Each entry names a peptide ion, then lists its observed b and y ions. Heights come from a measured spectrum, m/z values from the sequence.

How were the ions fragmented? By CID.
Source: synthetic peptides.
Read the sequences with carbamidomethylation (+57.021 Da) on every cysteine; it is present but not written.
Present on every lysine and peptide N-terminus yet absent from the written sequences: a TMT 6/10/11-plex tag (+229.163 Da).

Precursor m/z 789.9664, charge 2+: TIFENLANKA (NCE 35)
BEGIN PEAKS
331.218,13 = b1
430.264,2 = y6^2
444.302,16 = b2
447.313,8 = y2
561.356,17 = y3
591.370,12 = b3
632.393,25 = y4
720.413,22 = b4
745.477,100 = y5
834.456,14 = b5
859.520,20 = y6
947.540,16 = b6
988.562,13 = y7
1018.577,12 = b7
1132.620,6 = b8
1135.631,24 = y8
1248.715,12 = y9
END PEAKS

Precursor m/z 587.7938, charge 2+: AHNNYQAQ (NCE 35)
BEGIN PEAKS
218.114,3 = y2
301.207,1 = b1
333.680,2 = b4^2
346.172,3 = y3
415.211,7 = b5^2
438.266,4 = b2
479.241,63 = b6^2
509.235,9 = y4
514.759,100 = b7^2
552.309,11 = b3
623.278,3 = y5
666.352,7 = b4
737.321,2 = y6
829.415,11 = b5
874.380,2 = y7
957.474,12 = b6
1028.511,8 = b7
END PEAKS

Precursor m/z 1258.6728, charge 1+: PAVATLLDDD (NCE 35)
BEGIN PEAKS
398.260,49 = b2
497.328,100 = b3
568.366,93 = b4
669.413,87 = b5
782.497,91 = b6
895.581,60 = b7
1010.608,64 = b8
1125.635,29 = b9
END PEAKS

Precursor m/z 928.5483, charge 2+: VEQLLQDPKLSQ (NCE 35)
BEGIN PEAKS
329.239,3 = b1
458.281,6 = b2
586.340,10 = b3
699.424,16 = b4
704.450,2 = y4
755.456,10 = b9^2
764.433,1 = y11^2
801.503,100 = y5
812.508,30 = b5
855.514,22 = b11^2
916.530,4 = y6
940.567,7 = b6
1044.589,8 = y7
1055.593,83 = b7
1157.673,6 = y8
1270.757,4 = y9
1398.815,2 = y10
1527.858,3 = y11
END PEAKS